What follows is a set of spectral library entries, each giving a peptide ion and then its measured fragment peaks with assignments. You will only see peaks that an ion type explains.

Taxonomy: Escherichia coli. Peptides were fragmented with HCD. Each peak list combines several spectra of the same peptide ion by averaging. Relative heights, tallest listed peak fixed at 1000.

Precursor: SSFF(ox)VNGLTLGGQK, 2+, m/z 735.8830
120.081(1000) "imm F";
129.103(120) "y(1)-H2O";
147.113(110) "y(1)";
175.072(58) "b(2)";
304.129(402) "b(3)-H2O";
322.141(226) "b(3)";
332.194(63) "y(3)";
389.215(222) "y(4)";
457.208(58) "a(4)";
485.203(56) "b(4)";
502.302(89) "y(5)";
603.348(163) "y(6)";
773.456(155) "y(8)";
870.463(57) "y(9)-NH3";
887.496(328) "y(9)";
986.568(194) "y(10)";
1149.633(93) "y(11)"
Match probability: 0.99